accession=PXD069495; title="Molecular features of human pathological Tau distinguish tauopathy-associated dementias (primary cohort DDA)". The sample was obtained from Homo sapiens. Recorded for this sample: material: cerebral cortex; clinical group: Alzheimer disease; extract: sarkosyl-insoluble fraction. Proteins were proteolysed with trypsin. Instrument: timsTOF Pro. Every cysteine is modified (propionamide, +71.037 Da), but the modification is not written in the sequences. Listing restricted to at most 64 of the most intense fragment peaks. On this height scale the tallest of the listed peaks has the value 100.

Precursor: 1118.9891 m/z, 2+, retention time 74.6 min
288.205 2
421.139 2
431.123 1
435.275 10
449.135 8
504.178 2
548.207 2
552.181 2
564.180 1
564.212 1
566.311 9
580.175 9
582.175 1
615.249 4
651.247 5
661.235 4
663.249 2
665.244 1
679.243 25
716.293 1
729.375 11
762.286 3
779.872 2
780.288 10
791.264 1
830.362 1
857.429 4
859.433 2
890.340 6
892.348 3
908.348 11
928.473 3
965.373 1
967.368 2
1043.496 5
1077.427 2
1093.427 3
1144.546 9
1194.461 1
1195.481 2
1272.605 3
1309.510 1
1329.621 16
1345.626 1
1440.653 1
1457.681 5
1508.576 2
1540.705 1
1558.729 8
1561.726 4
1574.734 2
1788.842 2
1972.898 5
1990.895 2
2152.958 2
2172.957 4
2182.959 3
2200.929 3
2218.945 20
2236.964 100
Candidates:
  DM[Oxidation]GEMVTQGQTDAQYMFLR, 0.99
Mass error: +1.7 ppm
Cleavages seen: 14 of 18
Source protein: Spectrin beta chain, non-erythrocytic 1 (SPTBN1, Q01082)
Position in protein: 1123-1141
Stretches of unproven order: D1-E4, L18-R19
Peak assignments: 288.205: y(2) | 421.139: a(4) | 431.123: b(4)-18 | 435.275: y(3) | 449.135: b(4) | 552.181: a(5) | 566.311: y(4) | 580.175: b(5) | 615.249: b(6)-64 | 651.247: a(6) | 661.235: b(6)-18 | 679.243: b(6) | 716.293: b(7)-64 | 729.375: y(5) | 762.286: b(7)-18 | 779.872: y(13)^2+ | 780.288: b(7) | 857.429: y(6) | 890.340: b(8)-18 | 908.348: b(8) | 928.473: y(7) | 965.373: b(9) | 1043.496: y(8) | 1093.427: b(10) | 1144.546: y(9) | 1194.461: b(11) | 1272.605: y(10) | 1309.510: b(12) | 1329.621: y(11) | 1440.653: y(12)-17 | 1457.681: y(12) | 1540.705: y(13)-18 | 1558.729: y(13) | 1788.842: y(15) | 2236.964: precursor